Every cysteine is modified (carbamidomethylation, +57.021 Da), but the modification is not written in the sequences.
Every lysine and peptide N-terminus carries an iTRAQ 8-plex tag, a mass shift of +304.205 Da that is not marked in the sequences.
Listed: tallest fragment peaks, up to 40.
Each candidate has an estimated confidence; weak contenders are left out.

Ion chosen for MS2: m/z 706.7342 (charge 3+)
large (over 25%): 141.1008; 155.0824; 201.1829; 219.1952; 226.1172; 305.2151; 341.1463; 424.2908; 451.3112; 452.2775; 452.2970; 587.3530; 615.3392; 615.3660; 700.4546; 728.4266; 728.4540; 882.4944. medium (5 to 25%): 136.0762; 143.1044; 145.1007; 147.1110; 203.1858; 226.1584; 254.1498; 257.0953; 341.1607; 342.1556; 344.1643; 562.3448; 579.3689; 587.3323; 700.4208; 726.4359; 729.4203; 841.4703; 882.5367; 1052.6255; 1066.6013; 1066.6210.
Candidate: FYLPGVAPQDFQK (confidence 99%)
Modifications: only the fixed ones; Elemental formula: C87[13C]14H152N22[15N]2O25; Theoretical neutral mass: 2117.1771 Da; Cleavages seen: 9 of 12; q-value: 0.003; Observed mass: 2117.181 Da; Peptide ends: one end was not made by the enzyme
Annotation:
b1: 452.2775
b2: 615.3392
y1: 451.3112
b3: 728.4266
b5: 882.4944
a2: 587.3530
int(PQ): 226.1172
a1: 424.2908
b7: 1052.6255
y6: 1066.6013
y1^2+: 226.1584
int(PGV): 254.1498
y4: 841.4703
immonium Y: 136.0762
y2: 579.3689
y3: 726.4359
y2-17: 562.3448
a3: 700.4208

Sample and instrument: Taxonomy: Arachis hypogaea. Experimental condition: run type: fraction series; material: shell; extract: high-pH reversed-phase peptide fraction; itraq channels: mixed treatment conditions. Cleaved with trypsin. For these measurements the instrument was TripleTOF 5600.